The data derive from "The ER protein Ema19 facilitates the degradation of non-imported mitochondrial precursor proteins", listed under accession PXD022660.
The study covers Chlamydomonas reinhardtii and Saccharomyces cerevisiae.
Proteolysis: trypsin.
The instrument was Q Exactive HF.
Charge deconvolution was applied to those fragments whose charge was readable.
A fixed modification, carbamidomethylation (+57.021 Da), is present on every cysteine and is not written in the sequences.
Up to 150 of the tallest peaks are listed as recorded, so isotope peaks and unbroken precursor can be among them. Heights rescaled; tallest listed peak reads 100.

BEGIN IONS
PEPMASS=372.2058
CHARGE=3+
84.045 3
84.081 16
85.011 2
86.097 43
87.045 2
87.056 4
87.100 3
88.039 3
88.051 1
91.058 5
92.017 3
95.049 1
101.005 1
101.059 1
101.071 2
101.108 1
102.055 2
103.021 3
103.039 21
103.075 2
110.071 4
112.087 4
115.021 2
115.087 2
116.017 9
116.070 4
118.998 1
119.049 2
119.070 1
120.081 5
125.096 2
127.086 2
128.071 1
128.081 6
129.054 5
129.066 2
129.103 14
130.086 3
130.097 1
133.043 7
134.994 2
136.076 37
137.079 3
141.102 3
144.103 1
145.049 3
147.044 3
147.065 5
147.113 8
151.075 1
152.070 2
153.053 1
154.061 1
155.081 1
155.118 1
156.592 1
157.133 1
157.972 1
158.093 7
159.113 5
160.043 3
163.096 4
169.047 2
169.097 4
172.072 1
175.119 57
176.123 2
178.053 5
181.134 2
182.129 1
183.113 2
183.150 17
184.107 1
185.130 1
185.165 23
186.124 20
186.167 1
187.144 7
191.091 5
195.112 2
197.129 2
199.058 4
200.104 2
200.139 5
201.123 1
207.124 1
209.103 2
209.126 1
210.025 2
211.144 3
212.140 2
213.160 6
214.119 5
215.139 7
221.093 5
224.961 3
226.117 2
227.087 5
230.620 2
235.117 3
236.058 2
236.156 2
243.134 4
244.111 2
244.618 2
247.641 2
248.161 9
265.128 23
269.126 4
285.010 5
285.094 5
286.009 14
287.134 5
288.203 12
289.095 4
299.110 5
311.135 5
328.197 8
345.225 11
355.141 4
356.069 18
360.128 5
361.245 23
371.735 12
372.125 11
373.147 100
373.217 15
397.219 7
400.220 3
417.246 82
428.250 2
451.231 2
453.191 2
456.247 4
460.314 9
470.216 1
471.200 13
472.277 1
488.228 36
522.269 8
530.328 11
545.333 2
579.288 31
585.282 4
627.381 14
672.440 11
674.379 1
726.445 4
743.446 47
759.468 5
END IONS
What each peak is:
| m/z | ion |
|---|---|
| 175.119 | y1 |
| 417.246 | y3 |
| 209.126 | y3++ |
| 530.328 | y4 |
| 627.381 | y5 |
| 200.139 | b2 |
| 328.197 | b3 |
| 488.228 | b4 |
| 244.618 | b4++ |
| 585.282 | b5 |
| 158.093 | y1-NH3 |
| 287.134 | y2-NH3 |
| 400.220 | y3-NH3 |
| 182.129 | b2-H2O |
| 183.113 | b2-NH3 |
| 470.216 | b4-H2O |
| 471.200 | b4-NH3 |
| 397.219 | b7-H2O++ |
| 101.108 | a1 |
| 84.045 | imm E-H2O |
| 84.081 | imm K-NH3 |
| 86.097 | imm L/I |
| 101.071 | imm Q |
| 102.055 | imm E |
| 112.087 | imm R-NH3 |
| 133.043 | imm C(cam) |
| 87.100 | imm L/I isotope |
| 176.123 | y1 isotope |
Suggested sequence: KAQCPIIER (confidence 99%)
Modifications: only the fixed ones
Formula: C47H83N15O14S
Calculated monoisotopic mass: 1113.5965 Da
Share of listed intensity explained: 31%
Cleavages seen: 6 of 8
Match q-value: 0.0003
Species: Saccharomyces cerevisiae